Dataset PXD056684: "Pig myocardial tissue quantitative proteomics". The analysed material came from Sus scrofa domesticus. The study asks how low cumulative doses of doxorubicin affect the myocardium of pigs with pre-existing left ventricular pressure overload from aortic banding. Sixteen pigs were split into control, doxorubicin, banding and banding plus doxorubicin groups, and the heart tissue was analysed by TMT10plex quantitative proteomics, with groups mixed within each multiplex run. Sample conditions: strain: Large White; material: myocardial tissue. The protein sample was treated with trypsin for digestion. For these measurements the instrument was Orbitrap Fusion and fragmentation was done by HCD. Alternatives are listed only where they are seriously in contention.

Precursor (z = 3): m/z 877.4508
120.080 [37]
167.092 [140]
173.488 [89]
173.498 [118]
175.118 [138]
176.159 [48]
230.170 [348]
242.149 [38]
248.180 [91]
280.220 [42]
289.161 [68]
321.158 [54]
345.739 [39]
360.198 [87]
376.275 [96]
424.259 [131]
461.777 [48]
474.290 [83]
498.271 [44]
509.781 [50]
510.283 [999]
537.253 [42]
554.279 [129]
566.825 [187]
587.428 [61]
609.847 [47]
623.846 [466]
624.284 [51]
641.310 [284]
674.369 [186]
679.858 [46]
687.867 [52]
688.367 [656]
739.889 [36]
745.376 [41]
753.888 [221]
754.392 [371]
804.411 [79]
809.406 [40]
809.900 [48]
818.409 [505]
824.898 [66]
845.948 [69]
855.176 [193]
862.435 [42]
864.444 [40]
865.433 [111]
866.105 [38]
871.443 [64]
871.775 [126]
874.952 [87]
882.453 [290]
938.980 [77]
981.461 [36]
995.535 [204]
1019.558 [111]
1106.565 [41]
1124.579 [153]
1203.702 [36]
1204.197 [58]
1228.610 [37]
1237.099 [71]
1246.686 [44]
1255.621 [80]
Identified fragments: 175.12 y1, 230.17 cleaved tag, 242.15 int IQ, 289.16 y2, 321.16 y5²⁺, 360.20 y3, 424.26 b3²⁺, 498.27 y8²⁺, 510.28 b5²⁺, 537.25 y4-NH3, 554.28 y4, 566.83 b6²⁺, 587.43 b1, 623.85 b7²⁺, 624.28 y5-NH3, 641.31 y5, 679.86 b8-NH3²⁺, 688.37 b8²⁺, 745.38 b9-NH3²⁺, 753.89 b9²⁺, 754.39 y6, 809.41 b10-H2O²⁺, 809.90 b10-NH3²⁺, 818.41 b10²⁺, 864.44 y7-H2O, 865.43 y7-NH3, 871.44 precursor-H2O³⁺, 871.78 precursor-NH3³⁺, 874.95 b11²⁺, 882.45 y7, 938.98 b12²⁺, 995.54 y8, 1019.56 b5, 1106.57 y9-H2O, 1124.58 y9, 1228.61 b17²⁺, 1246.69 b7, 1255.62 y10
Best hit: [TMT6plex]-K[TMT6plex]MEGDLNEMEIQLSH[Carbamidomethyl]ANR
Match confidence: more likely than not
Other contenders: -
Neutral mass: 2629.331 Da